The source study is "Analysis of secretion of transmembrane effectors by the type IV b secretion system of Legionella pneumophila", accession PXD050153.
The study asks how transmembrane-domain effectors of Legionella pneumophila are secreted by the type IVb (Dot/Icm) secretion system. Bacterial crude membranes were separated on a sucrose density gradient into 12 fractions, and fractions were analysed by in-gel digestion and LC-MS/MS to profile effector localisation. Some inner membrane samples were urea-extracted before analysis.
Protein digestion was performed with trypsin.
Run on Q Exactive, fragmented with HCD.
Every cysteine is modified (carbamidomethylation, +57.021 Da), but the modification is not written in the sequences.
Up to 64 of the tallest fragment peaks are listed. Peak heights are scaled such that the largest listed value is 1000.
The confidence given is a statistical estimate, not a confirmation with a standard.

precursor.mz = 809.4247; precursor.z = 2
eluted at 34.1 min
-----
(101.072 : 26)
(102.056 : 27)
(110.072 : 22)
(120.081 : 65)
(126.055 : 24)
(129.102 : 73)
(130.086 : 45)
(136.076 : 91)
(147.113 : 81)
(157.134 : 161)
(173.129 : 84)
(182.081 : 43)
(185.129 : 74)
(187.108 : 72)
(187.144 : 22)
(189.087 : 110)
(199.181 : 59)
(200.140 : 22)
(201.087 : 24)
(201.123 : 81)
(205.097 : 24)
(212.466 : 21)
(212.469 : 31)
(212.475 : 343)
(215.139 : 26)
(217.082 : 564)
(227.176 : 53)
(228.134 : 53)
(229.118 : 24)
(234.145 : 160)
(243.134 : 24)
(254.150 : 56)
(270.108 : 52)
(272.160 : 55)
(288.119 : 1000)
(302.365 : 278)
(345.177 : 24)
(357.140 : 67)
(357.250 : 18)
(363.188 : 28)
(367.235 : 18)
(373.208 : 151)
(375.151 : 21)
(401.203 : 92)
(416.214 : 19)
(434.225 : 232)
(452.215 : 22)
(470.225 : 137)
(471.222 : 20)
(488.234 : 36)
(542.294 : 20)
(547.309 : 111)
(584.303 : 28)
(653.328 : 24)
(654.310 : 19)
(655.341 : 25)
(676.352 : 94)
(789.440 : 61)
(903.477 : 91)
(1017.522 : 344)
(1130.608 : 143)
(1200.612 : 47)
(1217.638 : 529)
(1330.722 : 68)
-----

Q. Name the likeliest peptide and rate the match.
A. SEAISINNLEIAESK - 99%

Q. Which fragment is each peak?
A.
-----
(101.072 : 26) [?]
(102.056 : 27) [imm. E]
(110.072 : 22) [?]
(120.081 : 65) [?]
(126.055 : 24) [?]
(129.102 : 73) [y1-H2O]
(130.086 : 45) [y1-NH3]
(136.076 : 91) [?]
(147.113 : 81) [y1]
(157.134 : 161) [internal-AI-CO]
(173.129 : 84) [internal-IS-CO]
(182.081 : 43) [?]
(185.129 : 74) [internal-AI]
(187.108 : 72) [?]
(187.144 : 22) [?]
(189.087 : 110) [a2]
(199.181 : 59) [?]
(200.140 : 22) [internal-IN-CO]
(201.087 : 24) [internal-EA]
(201.123 : 81) [internal-IS]
(205.097 : 24) [?]
(212.466 : 21) [?]
(212.469 : 31) [?]
(212.475 : 343) [?]
(215.139 : 26) [internal-LE-CO]
(217.082 : 564) [b2]
(227.176 : 53) [?]
(228.134 : 53) [internal-IN]
(229.118 : 24) [?]
(234.145 : 160) [y2]
(243.134 : 24) [internal-LE]
(254.150 : 56) [internal-AIS-H2O]
(270.108 : 52) [b3-H2O]
(272.160 : 55) [internal-AIS]
(288.119 : 1000) [b3]
(302.365 : 278) [?]
(345.177 : 24) [y3-H2O]
(357.140 : 67) [?]
(357.250 : 18) [?]
(363.188 : 28) [y3]
(367.235 : 18) [?]
(373.208 : 151) [a4]
(375.151 : 21) [?]
(401.203 : 92) [b4]
(416.214 : 19) [y4-H2O]
(434.225 : 232) [y4]
(452.215 : 22) [?]
(470.225 : 137) [b5-H2O]
(471.222 : 20) [internal-NNLE]
(488.234 : 36) [b5]
(542.294 : 20) [?]
(547.309 : 111) [y5]
(584.303 : 28) [?]
(653.328 : 24) [?]
(654.310 : 19) [?]
(655.341 : 25) [?]
(676.352 : 94) [y6]
(789.440 : 61) [y7]
(903.477 : 91) [y8]
(1017.522 : 344) [y9]
(1130.608 : 143) [y10]
(1200.612 : 47) [y11-NH3]
(1217.638 : 529) [y11]
(1330.722 : 68) [y12]
-----

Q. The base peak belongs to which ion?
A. The ion at m/z 288.119 is b3, corresponding to the first 3 residues (SEA), charge 1+.